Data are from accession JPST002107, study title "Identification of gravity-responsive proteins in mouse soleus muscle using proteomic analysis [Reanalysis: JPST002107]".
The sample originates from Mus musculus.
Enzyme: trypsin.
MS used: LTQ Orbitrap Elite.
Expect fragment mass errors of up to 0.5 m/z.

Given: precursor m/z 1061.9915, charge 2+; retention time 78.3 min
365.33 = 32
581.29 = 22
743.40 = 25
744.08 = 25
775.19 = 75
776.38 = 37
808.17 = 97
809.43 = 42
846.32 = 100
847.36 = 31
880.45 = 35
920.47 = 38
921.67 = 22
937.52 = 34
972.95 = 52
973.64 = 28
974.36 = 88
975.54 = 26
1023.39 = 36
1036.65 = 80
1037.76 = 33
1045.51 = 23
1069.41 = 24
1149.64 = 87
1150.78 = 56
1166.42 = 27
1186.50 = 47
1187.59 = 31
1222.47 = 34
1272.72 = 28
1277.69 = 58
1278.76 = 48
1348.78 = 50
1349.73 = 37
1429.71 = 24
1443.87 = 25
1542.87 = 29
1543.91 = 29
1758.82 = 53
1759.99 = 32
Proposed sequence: C[Pyro-carbamidomethyl]SYDEHAKLVQEVTDFAK
Chance of being right: 0.70
Observed mass: 2121.968 Da
Peak identities:
y3+ 365.33
y5+ 581.29
y13++ 743.40
b6+ 775.19
b6+ M+1 776.38
y14++ 808.17
y7+ 809.43
b7+ 846.32
b7+ M+1 847.36
y8-NH3+ 920.47
y8-NH3+ M+1 921.67
y8+ 937.52
b8+ 974.36
b8+ M+1 975.54
y9+ 1036.65
y9+ M+1 1037.76
b9-H2O+ 1069.41
y10+ 1149.64
y10+ M+1 1150.78
b10+ 1186.50
b10+ M+1 1187.59
y11+ 1277.69
y11+ M+1 1278.76
y12+ 1348.78
y12+ M+1 1349.73
b13+ 1542.87
b13+ M+1 1543.91
b15+ 1758.82
b15+ M+1 1759.99